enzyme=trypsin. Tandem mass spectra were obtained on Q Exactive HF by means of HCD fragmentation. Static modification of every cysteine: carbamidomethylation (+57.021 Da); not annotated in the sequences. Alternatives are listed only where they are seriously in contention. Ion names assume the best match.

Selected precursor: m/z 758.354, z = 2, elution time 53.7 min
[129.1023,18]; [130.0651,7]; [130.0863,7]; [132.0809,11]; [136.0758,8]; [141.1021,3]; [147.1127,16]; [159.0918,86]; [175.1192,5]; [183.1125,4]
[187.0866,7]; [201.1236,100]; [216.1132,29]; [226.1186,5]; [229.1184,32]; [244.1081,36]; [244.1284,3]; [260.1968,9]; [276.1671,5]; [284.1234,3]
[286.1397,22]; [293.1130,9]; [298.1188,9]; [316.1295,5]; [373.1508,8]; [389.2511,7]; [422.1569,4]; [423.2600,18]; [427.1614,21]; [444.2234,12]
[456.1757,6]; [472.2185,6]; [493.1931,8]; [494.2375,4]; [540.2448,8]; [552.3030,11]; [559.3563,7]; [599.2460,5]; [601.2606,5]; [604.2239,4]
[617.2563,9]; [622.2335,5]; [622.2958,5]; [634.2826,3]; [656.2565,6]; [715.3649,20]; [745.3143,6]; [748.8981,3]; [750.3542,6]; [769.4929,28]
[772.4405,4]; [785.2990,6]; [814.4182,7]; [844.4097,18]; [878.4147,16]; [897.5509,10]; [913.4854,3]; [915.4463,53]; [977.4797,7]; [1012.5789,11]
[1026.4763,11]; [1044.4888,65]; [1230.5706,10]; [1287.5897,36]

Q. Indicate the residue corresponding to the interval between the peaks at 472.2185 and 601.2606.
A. Difference 129.0421, in line with glutamate (E) (residue mass 129.0426).

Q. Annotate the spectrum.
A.
147.1127 y1 +K
260.1968 y2 +I
423.2600 y3 +Y
552.3030 y4 +E
715.3649 y5 +Y
844.4097 y6 +E
915.4463 y7 +A
1044.4888 y8 +E
1230.5706 y9 +W
1287.5897 y10 +G
229.1184 b2 +DL
286.1397 b3 +G
472.2185 b4 +W
601.2606 b5 +E
129.1023 y1-H2O
130.0863 y1-NH3
1026.4763 y8-H2O
201.1236 a2
444.2234 a4
216.1132 GW-CO internal
244.1081 GW internal
293.1130 EY internal
298.1188 WE-H2O internal
316.1295 WE internal
373.1508 GWE internal
422.1569 EYE internal
456.1757 YEY internal
493.1931 EAEY internal
136.0758 immonium Y
159.0918 immonium W

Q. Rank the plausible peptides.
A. DLGWEAEYEYIK, probability 0.99

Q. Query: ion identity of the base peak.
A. m/z 201.1236 = a2; the first 2 residues (DL), charge 1+, minus CO.

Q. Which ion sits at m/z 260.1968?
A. The peak at m/z 260.1968 is y2: the last 2 residues (IK), charge 1+.

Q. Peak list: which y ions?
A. y1, y2, y3, y4, y5, y6, y7, y8, y9 and y10.